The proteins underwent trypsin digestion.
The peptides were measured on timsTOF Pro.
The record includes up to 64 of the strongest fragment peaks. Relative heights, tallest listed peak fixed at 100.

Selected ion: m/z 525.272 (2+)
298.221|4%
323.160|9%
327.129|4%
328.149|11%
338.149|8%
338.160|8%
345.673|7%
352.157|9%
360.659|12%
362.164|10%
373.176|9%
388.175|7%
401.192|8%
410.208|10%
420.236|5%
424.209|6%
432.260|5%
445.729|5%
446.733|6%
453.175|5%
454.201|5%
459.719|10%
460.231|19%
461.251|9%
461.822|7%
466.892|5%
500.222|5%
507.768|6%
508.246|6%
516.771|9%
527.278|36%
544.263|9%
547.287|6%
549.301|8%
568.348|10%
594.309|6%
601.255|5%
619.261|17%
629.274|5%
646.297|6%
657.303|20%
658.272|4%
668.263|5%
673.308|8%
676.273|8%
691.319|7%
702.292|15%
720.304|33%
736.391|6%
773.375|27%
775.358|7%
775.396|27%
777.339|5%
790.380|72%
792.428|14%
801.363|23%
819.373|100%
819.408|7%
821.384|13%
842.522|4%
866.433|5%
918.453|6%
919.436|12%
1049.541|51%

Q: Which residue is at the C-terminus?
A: Leucine or isoleucine, i.e. L/I.

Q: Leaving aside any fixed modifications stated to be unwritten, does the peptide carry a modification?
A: No modifications to list.

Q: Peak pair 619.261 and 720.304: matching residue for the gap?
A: With a residue mass of 101.048, threonine (T) matches the gap of 101.043.

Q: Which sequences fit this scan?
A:
* GAESHHTVVL | almost certain, 99%

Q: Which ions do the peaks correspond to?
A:
- b4-18, 327.129
- b7^2, 360.659
- b8-18^2, 401.192
- b9^2, 459.719
- y8^2, 461.251
- y5, 568.348
- b6-18, 601.255
- b6, 619.261
- b7-18, 702.292
- b7, 720.304
- y7, 792.428
- b8-18, 801.363
- b8, 819.373
- b9, 918.453
- p, 1049.541

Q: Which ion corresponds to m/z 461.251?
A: m/z 461.251 represents y8^2, namely the last 8 residues (ESHHTVVL), charge 2+.

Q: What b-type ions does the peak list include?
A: b6, b7, b8 and b9.

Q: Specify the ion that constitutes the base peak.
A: Ion b8 is the peak at m/z 819.373: the first 8 residues (GAESHHTV), charge 1+.